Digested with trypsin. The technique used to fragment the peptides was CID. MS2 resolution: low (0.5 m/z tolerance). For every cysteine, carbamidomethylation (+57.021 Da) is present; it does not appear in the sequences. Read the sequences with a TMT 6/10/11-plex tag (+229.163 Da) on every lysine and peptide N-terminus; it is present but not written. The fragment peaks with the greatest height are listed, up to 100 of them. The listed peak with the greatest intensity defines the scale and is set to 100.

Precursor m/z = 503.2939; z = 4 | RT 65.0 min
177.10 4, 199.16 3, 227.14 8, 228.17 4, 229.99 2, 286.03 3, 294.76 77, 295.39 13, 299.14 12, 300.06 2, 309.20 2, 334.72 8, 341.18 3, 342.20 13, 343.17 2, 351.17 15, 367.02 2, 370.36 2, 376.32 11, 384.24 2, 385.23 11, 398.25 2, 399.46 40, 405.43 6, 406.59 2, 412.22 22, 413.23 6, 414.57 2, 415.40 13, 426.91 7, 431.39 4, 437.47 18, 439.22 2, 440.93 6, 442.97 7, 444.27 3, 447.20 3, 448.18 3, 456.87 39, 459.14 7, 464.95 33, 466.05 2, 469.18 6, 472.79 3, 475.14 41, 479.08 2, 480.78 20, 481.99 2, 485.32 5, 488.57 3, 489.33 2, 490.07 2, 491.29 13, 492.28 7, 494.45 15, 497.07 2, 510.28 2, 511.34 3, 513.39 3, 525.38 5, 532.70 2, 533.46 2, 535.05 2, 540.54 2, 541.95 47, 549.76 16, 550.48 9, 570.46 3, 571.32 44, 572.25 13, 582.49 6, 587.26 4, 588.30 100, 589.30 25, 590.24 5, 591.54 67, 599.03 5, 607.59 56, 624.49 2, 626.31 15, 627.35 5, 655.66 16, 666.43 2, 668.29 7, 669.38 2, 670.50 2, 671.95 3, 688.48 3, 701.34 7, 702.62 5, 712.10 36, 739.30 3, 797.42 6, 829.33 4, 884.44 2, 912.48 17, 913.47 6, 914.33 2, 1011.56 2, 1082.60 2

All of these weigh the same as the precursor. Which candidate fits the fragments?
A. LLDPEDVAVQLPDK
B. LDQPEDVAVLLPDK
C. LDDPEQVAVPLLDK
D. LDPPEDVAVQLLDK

Choice A, LLDPEDVAVQLPDK. b and y ion matches: 19 for A, 10 for B, 7 for C and 4 for D.

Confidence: confident
Explained peaks: 294.76 -> y3++, 334.72 -> b4++, 351.17 -> y4++, 376.32 -> y1+, 399.46 -> b5++, 415.40 -> y5++, 456.87 -> b6++, 464.95 -> y6++, 491.29 -> y2+, 541.95 -> b8++, 549.76 -> y8++, 571.32 -> b3+, 572.25 -> b3+ 13C, 588.30 -> y3+, 589.30 -> y3+ 13C, 591.54 -> b9++, 607.59 -> y9++, 655.66 -> b10++, 668.29 -> b4+, 669.38 -> b4+ 13C, 671.95 -> y10++, 701.34 -> y4+, 712.10 -> b11++, 797.42 -> b5+, 829.33 -> y5+, 912.48 -> b6+, 913.47 -> b6+ 13C, 1011.56 -> b7+, 1082.60 -> b8+